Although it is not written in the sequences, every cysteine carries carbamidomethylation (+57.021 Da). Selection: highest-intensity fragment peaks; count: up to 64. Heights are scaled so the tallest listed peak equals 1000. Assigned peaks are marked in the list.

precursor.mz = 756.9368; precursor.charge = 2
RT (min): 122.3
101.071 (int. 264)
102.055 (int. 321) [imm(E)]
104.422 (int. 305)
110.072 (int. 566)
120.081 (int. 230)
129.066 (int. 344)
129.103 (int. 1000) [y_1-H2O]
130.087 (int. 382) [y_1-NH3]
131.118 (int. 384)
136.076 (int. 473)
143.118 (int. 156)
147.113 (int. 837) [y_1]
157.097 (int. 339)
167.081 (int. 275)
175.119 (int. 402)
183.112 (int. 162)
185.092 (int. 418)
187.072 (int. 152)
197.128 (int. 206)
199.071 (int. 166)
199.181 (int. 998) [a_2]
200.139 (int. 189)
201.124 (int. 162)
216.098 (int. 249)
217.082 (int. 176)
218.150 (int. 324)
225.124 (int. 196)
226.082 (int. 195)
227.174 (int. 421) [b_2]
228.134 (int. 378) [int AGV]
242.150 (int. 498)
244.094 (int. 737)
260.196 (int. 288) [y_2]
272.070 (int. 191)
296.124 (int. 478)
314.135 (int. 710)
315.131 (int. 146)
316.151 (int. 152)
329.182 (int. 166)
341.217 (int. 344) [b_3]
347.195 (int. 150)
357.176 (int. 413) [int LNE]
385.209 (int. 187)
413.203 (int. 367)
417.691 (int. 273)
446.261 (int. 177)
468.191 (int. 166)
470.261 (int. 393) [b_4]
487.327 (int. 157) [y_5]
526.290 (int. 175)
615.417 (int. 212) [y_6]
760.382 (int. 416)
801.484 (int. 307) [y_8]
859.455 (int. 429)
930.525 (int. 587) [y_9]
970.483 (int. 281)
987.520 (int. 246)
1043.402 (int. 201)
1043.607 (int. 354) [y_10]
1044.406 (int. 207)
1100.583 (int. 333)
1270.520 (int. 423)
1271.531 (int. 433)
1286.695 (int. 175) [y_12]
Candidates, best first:
#1 LLNEIEADKAGVIK (confident, 99%)
Modifications: none
Calculated mass: 1511.8559 Da
Precursor error: +2.1 ppm
Cleavages seen: 9 of 13
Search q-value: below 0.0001
Protein's organism: Bordetella bronchiseptica
Neutral mass: 1511.859 Da
Order not shown by the fragments: A7-D8, A10-V12

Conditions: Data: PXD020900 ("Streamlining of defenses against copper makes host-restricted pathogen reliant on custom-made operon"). Sampled organism(s): Bordetella bronchiseptica. The proteins were cleaved with trypsin. Acquisition was done on Q Exactive.